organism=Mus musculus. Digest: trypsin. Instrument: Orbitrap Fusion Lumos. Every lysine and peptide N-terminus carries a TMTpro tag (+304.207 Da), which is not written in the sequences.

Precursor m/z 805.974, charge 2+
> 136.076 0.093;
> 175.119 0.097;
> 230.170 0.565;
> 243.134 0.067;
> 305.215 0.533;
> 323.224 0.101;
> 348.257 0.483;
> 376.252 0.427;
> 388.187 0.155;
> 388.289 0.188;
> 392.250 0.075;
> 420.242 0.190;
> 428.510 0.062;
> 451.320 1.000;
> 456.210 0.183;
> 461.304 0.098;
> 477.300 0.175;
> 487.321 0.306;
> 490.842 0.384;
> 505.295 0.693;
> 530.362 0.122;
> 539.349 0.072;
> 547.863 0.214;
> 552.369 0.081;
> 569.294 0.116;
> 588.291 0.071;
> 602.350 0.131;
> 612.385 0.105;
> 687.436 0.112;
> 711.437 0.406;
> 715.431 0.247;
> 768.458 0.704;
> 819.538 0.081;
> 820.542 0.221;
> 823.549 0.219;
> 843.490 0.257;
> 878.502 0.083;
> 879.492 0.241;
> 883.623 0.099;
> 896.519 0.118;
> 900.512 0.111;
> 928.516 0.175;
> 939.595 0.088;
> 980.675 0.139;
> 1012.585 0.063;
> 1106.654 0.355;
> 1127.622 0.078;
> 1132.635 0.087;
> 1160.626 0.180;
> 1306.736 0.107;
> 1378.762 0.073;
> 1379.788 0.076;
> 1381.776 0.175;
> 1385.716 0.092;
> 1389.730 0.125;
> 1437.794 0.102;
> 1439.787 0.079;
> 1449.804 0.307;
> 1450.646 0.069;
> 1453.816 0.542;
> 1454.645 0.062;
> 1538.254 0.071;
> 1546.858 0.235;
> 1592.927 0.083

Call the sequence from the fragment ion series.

At charge 2+, a precursor m/z of 805.974 gives a neutral mass of 1609.933 Da.

For the y series, read from the C-terminus and start from water plus a proton (19.018):
y1 451.320: +432.302 = K(+304.21)
y3 711.437: +260.117 = a gap consistent with L/I + M(+15.99), or P + Y
y4 768.458: +57.021 = G
y5 896.519: +128.061 = Q
y7 1106.654: +210.135 = a gap consistent with L/I + P
From the final y ion to the whole peptide (MH+): 504.29 = a gap consistent with A + E, or C + P, after taking off the terminal +304.21

b series, N-terminal end first, starting from the mass of a proton (1.007):
b1 376.252: +375.245 = A with the terminal +304.21
b2 505.295: +129.043 = E
b3 602.350: +97.055 = P
b4 715.431: +113.081 = L/I
b5 843.490: +128.059 = Q
b6 900.512: +57.022 = G
b8 1160.626: +260.114 = a gap consistent with L/I + M(+15.99), or P + Y
Taking water and the last b ion from MH+ leaves 432.30 = K(+304.21)

Partial sequence: AEPLQG{260.114}K. I and L are not distinguished.

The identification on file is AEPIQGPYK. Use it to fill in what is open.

260.114: PY, 260.116 by calculation
Whole peptide: calculated 1609.932 Da, measured 1609.933.

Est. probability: 0.99
Annotated peaks:
m/z 451.320: y1
m/z 711.437: y3
m/z 768.458: y4
m/z 896.519: y5
m/z 1106.654: y7
m/z 376.252: b1
m/z 505.295: b2
m/z 602.350: b3
m/z 715.431: b4
m/z 843.490: b5
m/z 900.512: b6
m/z 1160.626: b8
m/z 879.492: y5-NH3
m/z 348.257: a1
m/z 477.300: a2
m/z 687.436: a4
m/z 1132.635: a8
m/z 136.076: immonium Y
m/z 305.215: whole tag